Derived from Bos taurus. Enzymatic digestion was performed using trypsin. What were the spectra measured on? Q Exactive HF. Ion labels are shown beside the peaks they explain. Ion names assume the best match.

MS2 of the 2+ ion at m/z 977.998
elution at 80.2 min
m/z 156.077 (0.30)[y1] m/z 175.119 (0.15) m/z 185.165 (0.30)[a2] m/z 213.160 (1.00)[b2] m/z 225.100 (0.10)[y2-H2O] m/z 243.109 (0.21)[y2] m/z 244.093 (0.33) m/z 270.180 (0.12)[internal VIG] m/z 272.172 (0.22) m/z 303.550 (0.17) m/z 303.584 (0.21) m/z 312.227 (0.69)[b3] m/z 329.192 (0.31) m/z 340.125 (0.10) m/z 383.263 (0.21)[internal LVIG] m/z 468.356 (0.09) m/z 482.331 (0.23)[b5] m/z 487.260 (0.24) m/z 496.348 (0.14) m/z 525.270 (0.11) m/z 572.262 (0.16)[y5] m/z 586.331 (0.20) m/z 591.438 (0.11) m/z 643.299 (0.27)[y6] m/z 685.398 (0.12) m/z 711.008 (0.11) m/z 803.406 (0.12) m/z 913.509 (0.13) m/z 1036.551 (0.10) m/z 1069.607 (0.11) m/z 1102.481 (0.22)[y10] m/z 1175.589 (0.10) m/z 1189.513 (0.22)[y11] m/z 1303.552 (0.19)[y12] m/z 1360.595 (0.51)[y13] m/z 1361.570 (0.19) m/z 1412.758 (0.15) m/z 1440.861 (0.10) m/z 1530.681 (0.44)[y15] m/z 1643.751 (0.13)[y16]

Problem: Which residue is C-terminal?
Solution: The residue is histidine (H).

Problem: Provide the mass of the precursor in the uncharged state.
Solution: Neutral mass = 2 × (m/z − 1.00728) = 1953.981 Da.

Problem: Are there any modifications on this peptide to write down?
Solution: Yes, it is modified: propionamide on C11.

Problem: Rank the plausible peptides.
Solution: VLVIGLGNSGC(pam)DIASELSH [0.99]

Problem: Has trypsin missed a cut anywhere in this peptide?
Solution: Missed sites: 0.

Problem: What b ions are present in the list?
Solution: b2, b3 and b5.

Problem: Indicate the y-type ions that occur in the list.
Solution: y1, y2, y5, y6, y10, y11, y12, y13, y15 and y16.